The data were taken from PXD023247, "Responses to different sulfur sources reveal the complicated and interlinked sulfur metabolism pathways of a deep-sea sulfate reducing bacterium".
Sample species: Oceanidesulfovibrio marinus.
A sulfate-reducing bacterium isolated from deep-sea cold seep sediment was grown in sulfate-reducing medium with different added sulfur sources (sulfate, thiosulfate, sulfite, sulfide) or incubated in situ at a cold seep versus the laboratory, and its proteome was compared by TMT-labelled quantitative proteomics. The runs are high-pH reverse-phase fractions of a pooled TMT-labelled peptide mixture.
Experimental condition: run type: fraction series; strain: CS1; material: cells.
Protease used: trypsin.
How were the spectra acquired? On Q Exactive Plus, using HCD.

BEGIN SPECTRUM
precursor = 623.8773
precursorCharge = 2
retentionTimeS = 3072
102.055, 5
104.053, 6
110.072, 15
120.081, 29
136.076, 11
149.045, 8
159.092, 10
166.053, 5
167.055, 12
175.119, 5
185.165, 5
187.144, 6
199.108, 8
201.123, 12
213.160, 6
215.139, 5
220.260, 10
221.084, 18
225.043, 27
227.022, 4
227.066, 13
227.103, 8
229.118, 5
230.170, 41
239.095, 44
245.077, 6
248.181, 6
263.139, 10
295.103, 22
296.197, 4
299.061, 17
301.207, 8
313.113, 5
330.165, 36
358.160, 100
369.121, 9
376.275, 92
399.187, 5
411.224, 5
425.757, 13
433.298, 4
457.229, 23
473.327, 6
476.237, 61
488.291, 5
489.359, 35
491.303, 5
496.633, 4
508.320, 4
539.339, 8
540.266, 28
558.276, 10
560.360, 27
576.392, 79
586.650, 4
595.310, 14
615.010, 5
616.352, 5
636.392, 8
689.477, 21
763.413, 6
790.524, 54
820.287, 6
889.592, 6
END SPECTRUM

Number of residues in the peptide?
Length: 9 residues.

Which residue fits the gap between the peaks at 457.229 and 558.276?
A residue mass of 101.048, that of threonine (T), matches the observed gap of 101.047.

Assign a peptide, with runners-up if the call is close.
1) (ac)-SDLVTLSLK(tmt) | 0.99

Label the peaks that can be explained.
[(358.160, "b3"), (376.275, "y1"), (576.392, "y3"), (790.524, "y5"), (230.170, "tag ion"), (330.165, "a3"), (489.359, "y2"), (540.266, "b5-18"), (457.229, "b4"), (689.477, "y4"), (227.066, "b2-18"), (201.123, "internal VT"), (558.276, "b5"), (213.160, "internal LV"), (245.077, "b2"), (889.592, "y6"), (187.144, "internal TL-28"), (229.118, "internal DL"), (102.055, "a1"), (185.165, "internal LV-28"), (215.139, "internal TL")]

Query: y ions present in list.
y1, y2, y3, y4, y5 and y6.

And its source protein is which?
Glutamyl-tRNA(Gln) amidotransferase subunit A (gatA, A0ABX6NMF5), residues 2 to 10.

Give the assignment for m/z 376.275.
m/z 376.275 is due to y1, that is, the last residue (K), charge 1+.